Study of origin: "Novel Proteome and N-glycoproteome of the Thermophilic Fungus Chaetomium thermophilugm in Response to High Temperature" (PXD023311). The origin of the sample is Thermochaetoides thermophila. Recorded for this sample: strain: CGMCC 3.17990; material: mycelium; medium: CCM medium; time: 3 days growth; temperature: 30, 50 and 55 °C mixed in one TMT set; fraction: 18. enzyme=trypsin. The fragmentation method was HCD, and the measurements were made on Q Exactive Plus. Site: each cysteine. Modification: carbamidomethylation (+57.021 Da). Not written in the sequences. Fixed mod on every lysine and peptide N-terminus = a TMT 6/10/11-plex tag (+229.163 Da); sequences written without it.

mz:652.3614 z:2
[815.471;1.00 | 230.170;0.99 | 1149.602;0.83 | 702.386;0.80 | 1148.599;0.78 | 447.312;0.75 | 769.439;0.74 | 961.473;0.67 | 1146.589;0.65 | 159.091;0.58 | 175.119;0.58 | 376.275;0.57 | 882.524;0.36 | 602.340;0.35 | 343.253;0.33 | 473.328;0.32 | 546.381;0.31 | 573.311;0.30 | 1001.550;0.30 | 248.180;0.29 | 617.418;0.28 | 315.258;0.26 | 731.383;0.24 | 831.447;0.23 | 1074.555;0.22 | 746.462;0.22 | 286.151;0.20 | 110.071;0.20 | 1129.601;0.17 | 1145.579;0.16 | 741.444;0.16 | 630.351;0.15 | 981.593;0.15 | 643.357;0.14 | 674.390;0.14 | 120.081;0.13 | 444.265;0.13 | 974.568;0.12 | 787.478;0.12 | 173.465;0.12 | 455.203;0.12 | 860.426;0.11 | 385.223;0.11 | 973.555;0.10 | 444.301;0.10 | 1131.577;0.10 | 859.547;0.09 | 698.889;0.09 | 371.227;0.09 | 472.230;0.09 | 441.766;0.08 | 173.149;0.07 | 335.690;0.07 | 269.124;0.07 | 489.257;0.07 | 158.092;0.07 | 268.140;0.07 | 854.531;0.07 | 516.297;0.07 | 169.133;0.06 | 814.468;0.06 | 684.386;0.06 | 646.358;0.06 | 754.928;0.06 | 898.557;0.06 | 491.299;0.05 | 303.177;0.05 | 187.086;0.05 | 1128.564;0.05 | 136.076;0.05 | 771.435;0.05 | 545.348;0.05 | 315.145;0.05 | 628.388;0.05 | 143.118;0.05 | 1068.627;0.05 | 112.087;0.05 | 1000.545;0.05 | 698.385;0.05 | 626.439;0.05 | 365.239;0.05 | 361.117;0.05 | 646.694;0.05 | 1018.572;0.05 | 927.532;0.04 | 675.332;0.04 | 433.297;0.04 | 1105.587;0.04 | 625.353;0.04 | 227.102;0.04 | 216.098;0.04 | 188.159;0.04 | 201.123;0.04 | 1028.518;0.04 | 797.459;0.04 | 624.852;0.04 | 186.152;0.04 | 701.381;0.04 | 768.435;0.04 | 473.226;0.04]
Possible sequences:
1. ITEELWQR (0.99)
PTMs: only the fixed ones | Molecular formula: C56[13C]4H95N14[15N]O17 | Precursor mass error: -4.0 ppm | Matched intensity: 41% | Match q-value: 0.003 | Observed mass: 1302.708 Da | Termini: one end was not made by the enzyme | Stretches of unproven order: none
Interpreted peaks: 112.087 -> imm(R-17); 158.092 -> y1-17; 159.091 -> imm(W); 175.119 -> y1; 230.170 -> tag ion; 286.151 -> y2-17; 303.177 -> y2; 315.258 -> a1; 343.253 -> b1; 444.301 -> b2; 472.230 -> y3-17; 473.226 -> int TEEL; 489.257 -> y3; 545.348 -> a3; 602.340 -> y4; 643.357 -> precursor-18^2; 674.390 -> a4; 702.386 -> b4; 731.383 -> y5; 787.478 -> a5; 797.459 -> b5-18; 815.471 -> b5; 860.426 -> y6; 961.473 -> y7; 973.555 -> a6; 1001.550 -> b6; 1129.601 -> b7